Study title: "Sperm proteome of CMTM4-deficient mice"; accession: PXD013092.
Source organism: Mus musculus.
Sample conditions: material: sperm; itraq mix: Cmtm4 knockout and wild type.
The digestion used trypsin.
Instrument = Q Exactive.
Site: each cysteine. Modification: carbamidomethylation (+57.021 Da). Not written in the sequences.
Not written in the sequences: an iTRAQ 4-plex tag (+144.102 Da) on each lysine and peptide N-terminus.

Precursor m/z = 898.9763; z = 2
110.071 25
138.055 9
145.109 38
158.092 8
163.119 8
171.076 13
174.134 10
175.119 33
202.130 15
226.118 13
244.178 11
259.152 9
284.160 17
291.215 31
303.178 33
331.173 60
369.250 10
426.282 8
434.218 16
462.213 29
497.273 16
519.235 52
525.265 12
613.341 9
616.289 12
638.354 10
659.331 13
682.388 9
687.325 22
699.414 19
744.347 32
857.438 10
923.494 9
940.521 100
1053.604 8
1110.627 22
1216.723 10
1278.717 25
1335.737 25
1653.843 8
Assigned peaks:
y1 +R 175.119
y3 +GA 303.178
y7 699.414
y10 +P[+15.9949]GA 940.521
y11 +I 1053.604
y12 +G 1110.627
y14 +PA 1278.717
y15 +G 1335.737
b1 +G 202.130
b2 +E 331.173
b3 +M 462.213
b4 +G 519.235
b5 +P 616.289
b6 +A 687.325
b7 +G 744.347
b8 +I 857.438
y1-NH3 158.092
y7-NH3 682.388
y10-NH3 923.494
a1 174.134
a3 434.218
a6 659.331
internal P[+15.9949]G 171.076
internal GPA 226.118
internal GIP[+15.9949] 284.160
internal P[+15.9949]GAP[+15.9949]GL 525.265
intact tag 145.109
Rank 1: GEMGPAGIP[+15.9949]GAP[+15.9949]GLIGAR, 70% / none of these, 30%
Observed mass: 1795.938 Da